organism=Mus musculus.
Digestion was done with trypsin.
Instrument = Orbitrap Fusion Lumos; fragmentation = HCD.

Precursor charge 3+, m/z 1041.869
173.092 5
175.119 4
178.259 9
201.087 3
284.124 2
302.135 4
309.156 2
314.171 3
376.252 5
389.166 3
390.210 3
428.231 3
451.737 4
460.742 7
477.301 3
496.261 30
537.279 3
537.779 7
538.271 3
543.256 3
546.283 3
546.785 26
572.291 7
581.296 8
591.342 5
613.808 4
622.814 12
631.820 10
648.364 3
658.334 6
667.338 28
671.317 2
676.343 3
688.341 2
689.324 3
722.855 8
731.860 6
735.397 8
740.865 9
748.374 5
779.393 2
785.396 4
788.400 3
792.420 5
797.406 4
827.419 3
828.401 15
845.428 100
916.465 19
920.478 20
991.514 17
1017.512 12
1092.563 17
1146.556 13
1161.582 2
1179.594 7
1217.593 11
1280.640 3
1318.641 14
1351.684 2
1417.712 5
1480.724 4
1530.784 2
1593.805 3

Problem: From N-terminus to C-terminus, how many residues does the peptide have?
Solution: Residue count: 28.

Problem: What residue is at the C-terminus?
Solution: R (arginine).

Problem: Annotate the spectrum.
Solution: [(845.43, "y7"), (920.48, "b7"), (916.47, "y8"), (991.51, "b8"), (1092.56, "b9"), (828.40, "y7-NH3"), (1318.64, "y12"), (1146.56, "y10"), (1017.51, "y9"), (1217.59, "y11"), (735.40, "b5"), (1179.59, "b10"), (1417.71, "y13"), (591.34, "b3"), (748.37, "y6"), (792.42, "b6"), (173.09, "int(AT)"), (376.25, "b1"), (1480.72, "b13"), (302.14, "int(TAE)"), (175.12, "y1"), (201.09, "int(AE)"), (827.42, "y7-H2O"), (648.36, "b4"), (1280.64, "b11"), (389.17, "int(STAE)"), (314.17, "int(AEL)"), (477.30, "b2"), (1593.81, "b14"), (537.28, "y4"), (390.21, "y3"), (543.26, "int(PPNFS)"), (1161.58, "b10-H2O"), (284.12, "int(TAE-H2O)"), (1351.68, "b12"), (309.16, "int(PPN)"), (671.32, "int(PPNFSQ)"), (1530.78, "y14")]

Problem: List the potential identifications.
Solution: [TMTpro]-ATNGSGQATSTAELLVTAETAPPNFSQR, 0.99

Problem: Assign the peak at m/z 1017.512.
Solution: You are looking at y9 at m/z 1017.512, which corresponds to the last 9 residues (TAPPNFSQR), charge 1+.

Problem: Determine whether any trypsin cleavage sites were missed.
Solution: Count: 0.

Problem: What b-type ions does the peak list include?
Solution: b1, b2, b3, b4, b5, b6, b7, b8, b9, b10, b11, b12, b13 and b14.